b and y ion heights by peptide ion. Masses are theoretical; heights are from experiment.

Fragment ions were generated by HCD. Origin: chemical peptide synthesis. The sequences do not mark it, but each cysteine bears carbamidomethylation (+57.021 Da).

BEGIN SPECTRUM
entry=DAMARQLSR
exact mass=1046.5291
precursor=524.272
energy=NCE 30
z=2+
175.119 ... 13.2 = y1
187.071 ... 5.6 = b2
262.151 ... 2.6 = y2
318.112 ... 4.8 = b3
330.201 ... 0.6 = y5(2+)
365.720 ... 1.7 = y6(2+)
375.235 ... 2.3 = y3
389.149 ... 1.8 = b4
431.240 ... 3.0 = y7(2+)
466.758 ... 100.0 = y8(2+)
503.294 ... 5.6 = y4
545.250 ... 2.8 = b5
673.309 ... 2.5 = b6
786.393 ... 4.7 = b7
873.425 ... 9.2 = b8
END SPECTRUM

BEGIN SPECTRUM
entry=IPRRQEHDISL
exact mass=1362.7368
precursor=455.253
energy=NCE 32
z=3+
110.071 ... 0.4 = imm. H
132.102 ... 11.8 = y1
219.134 ... 11.4 = y2
390.727 ... 2.7 = b6(2+)
447.245 ... 2.1 = y4
459.257 ... 6.6 = b7(2+)
499.257 ... 0.6 = y8(2+)
516.770 ... 100.0 = b8(2+)
573.312 ... 10.9 = b9(2+)
616.828 ... 11.3 = b10(2+)
625.834 ... 2.6 = y10(2+)
END SPECTRUM

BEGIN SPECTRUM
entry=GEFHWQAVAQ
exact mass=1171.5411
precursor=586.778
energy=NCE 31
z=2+
147.076 ... 97.4 = y1
159.095 ... 2.1 = imm. W
187.071 ... 2.1 = b2
218.114 ... 100.0 = y2
317.182 ... 2.6 = y3
388.219 ... 0.8 = y4
393.172 ... 2.4 = b6(2+)
428.690 ... 6.9 = b7(2+)
471.199 ... 16.9 = b4
478.225 ... 1.8 = b8(2+)
657.278 ... 18.1 = b5
785.337 ... 24.7 = b6
856.374 ... 72.9 = b7
955.442 ... 47.3 = b8
1026.479 ... 21.3 = b9
END SPECTRUM

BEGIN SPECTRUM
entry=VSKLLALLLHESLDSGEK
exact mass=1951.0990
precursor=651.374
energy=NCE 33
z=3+
147.113 ... 26.5 = y1
187.108 ... 15.6 = b2
276.155 ... 3.1 = y2
315.203 ... 16.6 = b3
333.177 ... 8.8 = y3
420.209 ... 55.1 = y4
428.287 ... 31.3 = b4
501.230 ... 63.6 = y9(2+)
535.236 ... 10.8 = y5
541.371 ... 12.6 = b5
544.863 ... 4.2 = b10(2+)
557.772 ... 21.2 = y10(2+)
609.384 ... 4.6 = b11(2+)
612.408 ... 4.9 = b6
614.314 ... 18.3 = y11(2+)
648.320 ... 9.0 = y6
670.856 ... 26.4 = y12(2+)
706.375 ... 60.4 = y13(2+)
725.492 ... 13.5 = b7
735.352 ... 36.4 = y7
762.917 ... 100.0 = y14(2+)
819.459 ... 84.9 = y15(2+)
838.576 ... 12.9 = b8
864.395 ... 56.1 = y8
883.507 ... 25.6 = y16(2+)
927.023 ... 17.2 = y17(2+)
951.660 ... 6.7 = b9
1001.453 ... 56.9 = y9
1114.537 ... 31.1 = y10
1227.622 ... 15.5 = y11
1340.706 ... 4.6 = y12
1411.743 ... 3.5 = y13
END SPECTRUM

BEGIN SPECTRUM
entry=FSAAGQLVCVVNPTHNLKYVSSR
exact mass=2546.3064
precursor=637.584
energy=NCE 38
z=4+
175.119 ... 52.1 = y1
235.108 ... 36.0 = b2
247.141 ... 9.5 = y6(3+)
306.145 ... 16.5 = b3
349.183 ... 32.7 = y3
370.208 ... 14.7 = y6(2+)
377.182 ... 7.6 = b4
448.251 ... 26.0 = y4
552.301 ... 40.2 = y9(2+)
562.262 ... 25.2 = b6
602.825 ... 14.8 = y10(2+)
611.315 ... 44.9 = y5
651.352 ... 100.0 = y11(2+)
675.346 ... 17.3 = b7
708.373 ... 59.6 = y12(2+)
739.410 ... 38.4 = y6
757.907 ... 57.0 = y13(2+)
774.414 ... 9.3 = b8
807.442 ... 22.0 = y14(2+)
852.494 ... 20.3 = y7
887.457 ... 57.0 = y15(2+)
936.991 ... 33.1 = y16(2+)
966.537 ... 48.6 = y8
993.533 ... 10.3 = y17(2+)
1103.596 ... 21.8 = y9
1204.643 ... 15.5 = y10
1301.696 ... 49.5 = y11
1415.739 ... 23.1 = y12
1514.807 ... 10.5 = y13
END SPECTRUM

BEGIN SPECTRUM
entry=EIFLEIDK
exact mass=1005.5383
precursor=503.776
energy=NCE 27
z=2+
147.113 ... 9.2 = y1
243.134 ... 22.2 = b2
262.140 ... 26.4 = y2
309.179 ... 2.7 = y5(2+)
375.224 ... 29.2 = y3
382.713 ... 39.0 = y6(2+)
390.202 ... 14.8 = b3
439.255 ... 1.2 = y7(2+)
503.286 ... 8.1 = b4
504.266 ... 99.6 = y4
617.350 ... 66.8 = y5
632.329 ... 0.4 = b5
764.419 ... 100.0 = y6
877.503 ... 1.7 = y7
END SPECTRUM

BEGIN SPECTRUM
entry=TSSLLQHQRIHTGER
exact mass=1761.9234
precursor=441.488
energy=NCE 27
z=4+
175.119 ... 2.5 = y1
189.087 ... 10.3 = b2
231.619 ... 0.8 = y4(2+)
300.148 ... 0.8 = y5(2+)
361.183 ... 2.6 = y3
378.536 ... 2.9 = y9(3+)
421.222 ... 4.0 = y10(3+)
434.741 ... 5.2 = y7(2+)
458.916 ... 22.6 = y11(3+)
462.231 ... 4.9 = y4
496.611 ... 18.7 = y12(3+)
498.770 ... 13.1 = y8(2+)
525.622 ... 100.0 = y13(3+)
526.286 ... 19.1 = b9(2+)
554.633 ... 66.0 = y14(3+)
567.300 ... 28.7 = y9(2+)
599.290 ... 2.6 = y5
631.329 ... 26.1 = y10(2+)
687.871 ... 33.5 = y11(2+)
712.374 ... 1.3 = y6
744.413 ... 5.2 = y12(2+)
787.929 ... 0.4 = y13(2+)
END SPECTRUM

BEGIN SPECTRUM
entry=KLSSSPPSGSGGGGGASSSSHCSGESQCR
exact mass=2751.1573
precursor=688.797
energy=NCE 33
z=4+
335.150 ... 12.6 = y2
503.282 ... 42.4 = b5
550.240 ... 26.5 = y4
570.890 ... 6.8 = y17(3+)
600.335 ... 19.1 = b6
604.233 ... 8.2 = y10(2+)
647.749 ... 18.1 = y11(2+)
691.265 ... 42.5 = y12(2+)
718.284 ... 9.3 = y23(3+)
734.781 ... 100.0 = y13(2+)
736.304 ... 27.9 = y6
750.635 ... 29.9 = y24(3+)
770.299 ... 22.2 = y14(2+)
784.420 ... 11.9 = b8
798.810 ... 50.5 = y15(2+)
823.336 ... 35.0 = y7
827.321 ... 40.6 = y16(2+)
841.441 ... 22.7 = b9
855.831 ... 55.7 = y17(2+)
884.342 ... 74.7 = y18(2+)
912.853 ... 49.6 = y19(2+)
928.473 ... 15.1 = b10
956.369 ... 22.0 = y20(2+)
983.367 ... 40.6 = y8
984.880 ... 26.8 = y21(2+)
1028.396 ... 9.4 = y22(2+)
1207.458 ... 9.1 = y10
END SPECTRUM